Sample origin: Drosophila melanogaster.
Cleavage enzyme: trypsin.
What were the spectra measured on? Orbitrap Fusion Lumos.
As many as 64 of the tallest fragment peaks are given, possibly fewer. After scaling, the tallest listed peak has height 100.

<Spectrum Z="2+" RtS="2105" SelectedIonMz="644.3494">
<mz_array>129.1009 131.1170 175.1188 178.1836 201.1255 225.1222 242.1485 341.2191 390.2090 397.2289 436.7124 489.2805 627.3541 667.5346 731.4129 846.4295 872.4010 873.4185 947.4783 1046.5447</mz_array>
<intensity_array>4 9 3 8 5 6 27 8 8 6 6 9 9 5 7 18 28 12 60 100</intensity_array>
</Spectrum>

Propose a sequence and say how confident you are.
* LQVTDEIVSQR [firm]

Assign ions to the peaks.
y1 at 175.12, b2-17 at 225.12, b2 at 242.15, b3 at 341.22, y3 at 390.21, y4 at 489.28, y6 at 731.41, y7 at 846.43, y8 at 947.48, y9 at 1046.54

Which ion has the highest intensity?
Identity of m/z 1046.5447: y9 - the last 9 residues (VTDEIVSQR), charge 1+.

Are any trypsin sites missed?
Count: 0.

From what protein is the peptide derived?
Protein lava lamp (lva, Q8MSS1), residues 401 to 411.

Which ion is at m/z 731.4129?
It is y6 at m/z 731.4129: the last 6 residues (EIVSQR), charge 1+.